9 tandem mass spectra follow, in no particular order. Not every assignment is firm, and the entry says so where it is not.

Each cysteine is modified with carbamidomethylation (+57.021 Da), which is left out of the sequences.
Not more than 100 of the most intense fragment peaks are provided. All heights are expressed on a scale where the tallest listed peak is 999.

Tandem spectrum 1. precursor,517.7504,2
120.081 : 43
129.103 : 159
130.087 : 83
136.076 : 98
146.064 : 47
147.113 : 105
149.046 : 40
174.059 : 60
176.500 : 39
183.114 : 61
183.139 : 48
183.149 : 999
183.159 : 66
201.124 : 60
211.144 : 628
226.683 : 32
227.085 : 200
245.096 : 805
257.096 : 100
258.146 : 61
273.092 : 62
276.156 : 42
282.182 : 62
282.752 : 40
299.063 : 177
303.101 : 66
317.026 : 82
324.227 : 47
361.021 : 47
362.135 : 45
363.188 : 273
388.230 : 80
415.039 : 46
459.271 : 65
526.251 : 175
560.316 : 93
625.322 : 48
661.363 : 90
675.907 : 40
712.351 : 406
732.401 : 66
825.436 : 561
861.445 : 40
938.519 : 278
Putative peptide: [Acetyl]-MEATTAGVGR (prob. 90%)
Calculated mass: 1033.4862 Da | Bond coverage: 6 of 9 | Protein: Coiled-coil domain-containing protein 12 (CCDC12, Q8WUD4) | Order not fixed by the main ion series: G7-R10
Interpreted peaks:
* 560.32 = y6
* 661.36 = y7
* 388.23 = y4
* 732.40 = y8
* 303.10 = b2
* 459.27 = y5
* 174.06 = b1
* 146.06 = a1
* 861.45 = y9

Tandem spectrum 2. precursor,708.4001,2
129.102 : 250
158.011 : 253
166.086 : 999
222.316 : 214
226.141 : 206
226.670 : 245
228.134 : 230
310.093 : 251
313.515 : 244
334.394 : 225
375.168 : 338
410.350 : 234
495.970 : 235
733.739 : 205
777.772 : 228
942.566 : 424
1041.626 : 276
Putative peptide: VM[Oxidation]QVLNADAIVVK (prob. 60%)
Interpreted peaks:
* 942.57 = y9
* 375.17 = b3
* 1041.63 = y10
* 129.10 = y1-H2O

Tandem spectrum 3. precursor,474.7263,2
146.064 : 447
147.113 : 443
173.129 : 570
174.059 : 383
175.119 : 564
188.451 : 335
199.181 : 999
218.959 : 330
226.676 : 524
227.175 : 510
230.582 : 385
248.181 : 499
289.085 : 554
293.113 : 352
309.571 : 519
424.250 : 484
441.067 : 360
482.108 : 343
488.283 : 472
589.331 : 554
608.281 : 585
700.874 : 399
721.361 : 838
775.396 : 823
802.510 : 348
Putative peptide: [Acetyl]-MDATALER (prob. 99%)
Calculated mass: 947.4382 Da | Bond coverage: 5 of 7 | Protein: Calpain-7 (CAPN7, Q9Y6W3) | Order not fixed by the main ion series: A5-E7
Interpreted peaks:
* 775.40 = y7
* 175.12 = y1
* 289.09 = b2
* 589.33 = y5
* 488.28 = y4
* 146.06 = a1
* 174.06 = b1

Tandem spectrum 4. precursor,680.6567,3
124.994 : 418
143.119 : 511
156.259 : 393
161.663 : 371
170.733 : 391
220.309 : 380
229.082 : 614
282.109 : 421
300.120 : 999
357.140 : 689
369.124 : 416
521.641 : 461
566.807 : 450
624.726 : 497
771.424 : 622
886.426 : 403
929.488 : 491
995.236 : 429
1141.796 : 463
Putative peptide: [Acetyl]-GEAGAGAGASGGPEASPEAEVVK (prob. 60%)
Interpreted peaks:
* 300.12 = b3
* 357.14 = b4
* 771.42 = y7
* 229.08 = b2
* 929.49 = y9
* 282.11 = b3-H2O

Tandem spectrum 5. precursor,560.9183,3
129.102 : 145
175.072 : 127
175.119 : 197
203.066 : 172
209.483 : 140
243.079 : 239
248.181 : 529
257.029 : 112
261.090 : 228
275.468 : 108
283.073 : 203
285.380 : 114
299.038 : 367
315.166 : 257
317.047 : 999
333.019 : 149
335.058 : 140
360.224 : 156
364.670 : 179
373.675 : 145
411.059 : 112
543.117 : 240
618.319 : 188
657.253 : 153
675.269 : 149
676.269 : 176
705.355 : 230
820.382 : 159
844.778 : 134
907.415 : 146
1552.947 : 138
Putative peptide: DSGRGDSVSDSGSDALR (prob. 90%)
Calculated mass: 1679.7347 Da | Bond coverage: 7 of 16 | Protein: Programmed cell death protein 4 (PDCD4, Q53EL6) | Order not fixed by the main ion series: D1-S2, G3-S7, G12-L16
Interpreted peaks:
* 705.36 = y7
* 175.12 = y1
* 618.32 = y6
* 203.07 = b2
* 820.38 = y8
* 657.25 = b7-H2O
* 675.27 = b7
* 907.42 = y9
* 175.07 = a2

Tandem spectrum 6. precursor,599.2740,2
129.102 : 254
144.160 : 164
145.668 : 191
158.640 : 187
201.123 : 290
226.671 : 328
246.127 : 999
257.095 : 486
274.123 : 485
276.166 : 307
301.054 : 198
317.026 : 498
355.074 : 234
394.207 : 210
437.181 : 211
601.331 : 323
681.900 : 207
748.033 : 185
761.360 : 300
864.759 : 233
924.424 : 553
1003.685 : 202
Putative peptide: CIYCPIDTR (prob. 99%)
Calculated mass: 1196.5318 Da | Bond coverage: 4 of 8 | Protein: Integrator complex subunit 9 (INTS9, Q9NV88) | Order not fixed by the main ion series: C1-I2, P5-D7, T8-R9
Interpreted peaks:
* 246.13 = a2
* 924.42 = y7
* 274.12 = b2
* 601.33 = y5
* 276.17 = y2
* 761.36 = y6
* 437.18 = b3

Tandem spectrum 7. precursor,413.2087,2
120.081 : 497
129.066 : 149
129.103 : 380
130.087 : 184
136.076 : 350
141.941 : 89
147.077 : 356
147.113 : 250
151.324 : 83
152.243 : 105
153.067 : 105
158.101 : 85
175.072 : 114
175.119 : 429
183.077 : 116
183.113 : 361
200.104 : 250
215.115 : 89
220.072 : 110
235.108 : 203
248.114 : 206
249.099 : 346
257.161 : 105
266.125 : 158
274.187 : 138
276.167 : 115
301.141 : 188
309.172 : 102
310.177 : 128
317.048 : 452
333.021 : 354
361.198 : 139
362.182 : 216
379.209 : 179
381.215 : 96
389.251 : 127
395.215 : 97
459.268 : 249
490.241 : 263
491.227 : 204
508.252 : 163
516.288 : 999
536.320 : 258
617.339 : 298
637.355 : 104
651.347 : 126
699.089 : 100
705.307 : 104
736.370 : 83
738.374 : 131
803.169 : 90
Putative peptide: SSDFITR (prob. 99%)
Calculated mass: 824.4028 Da | Bond coverage: 6 of 6 | Protein: Translation initiation factor eIF2 assembly protein (CDC123, O75794) | Order not fixed by the main ion series: none
Interpreted peaks:
* 120.08 = immonium F
* 175.12 = y1
* 147.08 = a2
* 536.32 = y4
* 738.37 = y6
* 389.25 = y3
* 651.35 = y5
* 276.17 = y2
* 175.07 = b2

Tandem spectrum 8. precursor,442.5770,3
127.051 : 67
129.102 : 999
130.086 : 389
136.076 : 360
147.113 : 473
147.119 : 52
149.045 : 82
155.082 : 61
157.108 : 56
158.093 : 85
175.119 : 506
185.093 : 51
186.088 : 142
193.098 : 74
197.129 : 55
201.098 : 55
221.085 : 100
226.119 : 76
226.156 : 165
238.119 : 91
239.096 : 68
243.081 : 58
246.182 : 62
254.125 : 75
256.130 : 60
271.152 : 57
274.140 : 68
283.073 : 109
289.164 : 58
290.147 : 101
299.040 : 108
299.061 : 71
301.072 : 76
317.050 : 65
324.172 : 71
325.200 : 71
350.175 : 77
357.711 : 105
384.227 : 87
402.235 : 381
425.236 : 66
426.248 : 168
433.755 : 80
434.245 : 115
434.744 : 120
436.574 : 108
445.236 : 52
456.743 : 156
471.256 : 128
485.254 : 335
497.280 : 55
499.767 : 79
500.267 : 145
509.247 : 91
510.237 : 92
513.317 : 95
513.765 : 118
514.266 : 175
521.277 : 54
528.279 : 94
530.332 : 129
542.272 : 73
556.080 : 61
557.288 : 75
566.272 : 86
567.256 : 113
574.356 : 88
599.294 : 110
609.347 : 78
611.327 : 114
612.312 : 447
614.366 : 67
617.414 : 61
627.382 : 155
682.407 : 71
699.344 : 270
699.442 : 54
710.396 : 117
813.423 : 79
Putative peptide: RPATADSPKPSAK (prob. 99%)
Calculated mass: 1324.7099 Da | Bond coverage: 8 of 12 | Protein: Protein ENL (MLLT1, Q03111) | Order not fixed by the main ion series: R1-A3, P10-A12
Interpreted peaks:
* 129.10 = y1-H2O
* 147.11 = y1
* 612.31 = b6
* 130.09 = y1-NH3
* 402.24 = y4
* 699.34 = b7
* 426.25 = b4
* 627.38 = y6
* 530.33 = y5
* 436.57 = p-H2O 3+
* 357.71 = y7 2+
* 528.28 = y11-NH3 2+
* 238.12 = int PSA-H2O
* 384.23 = y4-H2O
* 350.18 = b7 2+
* 325.20 = b3
* 256.13 = int PSA
* 497.28 = b5

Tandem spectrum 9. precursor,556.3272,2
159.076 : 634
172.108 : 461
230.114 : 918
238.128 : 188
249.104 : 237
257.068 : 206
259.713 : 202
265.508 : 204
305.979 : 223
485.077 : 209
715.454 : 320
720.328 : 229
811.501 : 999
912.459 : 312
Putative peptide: TGAAPIIDVVR (prob. 90%)
Calculated mass: 1110.6397 Da | Bond coverage: 3 of 10 | Protein: Large ribosomal subunit protein uL15 (RPL27A, P46776) | Order not fixed by the main ion series: T1-G2, P5-R11
Interpreted peaks:
* 811.50 = y7
* 230.11 = b3
* 159.08 = b2

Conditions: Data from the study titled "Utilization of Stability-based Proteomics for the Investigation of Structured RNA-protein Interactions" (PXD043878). The biological material was derived from Homo sapiens. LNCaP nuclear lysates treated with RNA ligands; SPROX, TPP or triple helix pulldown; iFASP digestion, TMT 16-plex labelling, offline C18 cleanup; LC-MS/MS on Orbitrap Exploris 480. The peptides come from proteins digested with trypsin. Note that the data were acquired on Orbitrap Exploris 480 with HCD fragmentation.